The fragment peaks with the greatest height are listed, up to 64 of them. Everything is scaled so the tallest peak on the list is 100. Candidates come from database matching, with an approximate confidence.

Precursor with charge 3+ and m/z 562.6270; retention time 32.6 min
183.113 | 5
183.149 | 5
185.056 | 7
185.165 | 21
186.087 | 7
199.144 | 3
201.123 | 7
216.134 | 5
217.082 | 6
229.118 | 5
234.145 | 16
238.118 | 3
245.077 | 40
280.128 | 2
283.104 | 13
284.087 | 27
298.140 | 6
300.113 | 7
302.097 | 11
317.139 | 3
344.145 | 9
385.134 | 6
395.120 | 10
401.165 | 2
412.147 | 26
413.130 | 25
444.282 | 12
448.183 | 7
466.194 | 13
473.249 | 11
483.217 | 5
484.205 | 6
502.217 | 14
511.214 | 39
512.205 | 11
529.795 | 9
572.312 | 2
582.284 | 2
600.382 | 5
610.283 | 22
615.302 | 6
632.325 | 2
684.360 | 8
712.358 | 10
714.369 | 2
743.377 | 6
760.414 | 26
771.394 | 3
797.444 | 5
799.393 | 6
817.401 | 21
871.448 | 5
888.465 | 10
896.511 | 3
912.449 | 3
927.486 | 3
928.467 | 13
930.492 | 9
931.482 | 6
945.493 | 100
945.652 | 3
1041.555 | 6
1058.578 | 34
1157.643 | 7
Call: QGDEVVIGQC[Carbamidomethyl]RPLSK
Conf.: 99%
Molecular formula: C70H120N22O24S | Cleavages seen: 9 of 14 | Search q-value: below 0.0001 | From protein: Putative 40S ribosomal protein S11 (LMXM_20_1650, E9AUU6) | Location: 102-116 | Protein's organism: Leishmania mexicana | Precursor neutral mass: 1684.859 Da | Order not fixed by the main ion series: Q1-G2, D3-V5, P12-L13, S14-K15
Peaks accounted for:
183.113 | 5 [int(LS-H2O)]
183.149 | 5 [unknown]
185.056 | 7 [unknown]
185.165 | 21 [unknown]
186.087 | 7 [b2]
199.144 | 3 [int(VV)]
201.123 | 7 [int(LS)]
216.134 | 5 [y2-H2O]
217.082 | 6 [int(DE-CO)]
229.118 | 5 [int(EV)]
234.145 | 16 [y2]
238.118 | 3 [unknown]
245.077 | 40 [int(DE)]
280.128 | 2 [unknown]
283.104 | 13 [b3-H2O]
284.087 | 27 [b3-NH3]
298.140 | 6 [unknown]
300.113 | 7 [unknown]
302.097 | 11 [int(GDE)]
317.139 | 3 [int(C[Carbamidomethyl]R)]
344.145 | 9 [int(DEV)]
385.134 | 6 [unknown]
395.120 | 10 [unknown]
401.165 | 2 [int(GDEV)]
412.147 | 26 [b4-H2O]
413.130 | 25 [b4-NH3]
444.282 | 12 [y4]
448.183 | 7 [unknown]
466.194 | 13 [unknown]
473.249 | 11 [y8^2]
483.217 | 5 [unknown]
484.205 | 6 [unknown]
502.217 | 14 [int(GQC[Carbamidomethyl]R)]
511.214 | 39 [b5-H2O]
512.205 | 11 [unknown]
529.795 | 9 [y9^2]
572.312 | 2 [unknown]
582.284 | 2 [unknown]
600.382 | 5 [y5]
610.283 | 22 [b6-H2O]
615.302 | 6 [unknown]
632.325 | 2 [unknown]
684.360 | 8 [unknown]
712.358 | 10 [unknown]
714.369 | 2 [unknown]
743.377 | 6 [unknown]
760.414 | 26 [y6]
771.394 | 3 [unknown]
797.444 | 5 [unknown]
799.393 | 6 [unknown]
817.401 | 21 [unknown]
871.448 | 5 [y7-NH3]
888.465 | 10 [y7]
896.511 | 3 [unknown]
912.449 | 3 [unknown]
927.486 | 3 [y8-H2O]
928.467 | 13 [y8-NH3]
930.492 | 9 [unknown]
931.482 | 6 [unknown]
945.493 | 100 [y8]
945.652 | 3 [unknown]
1041.555 | 6 [y9-NH3]
1058.578 | 34 [y9]
1157.643 | 7 [y10]

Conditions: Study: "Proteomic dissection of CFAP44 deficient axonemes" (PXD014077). Species: Leishmania mexicana MHOM/GT/2001/U1103. Experimental condition: strain: MHOM/GT/2001/U1103 Cas9 T7; material: flagellar skeletons (axonemes) of promastigotes; genotype: parental (Cas9 T7); extract: detergent- and salt-insoluble flagellar skeleton fraction. Enzyme: trypsin. These are HCD spectra acquired on Q Exactive.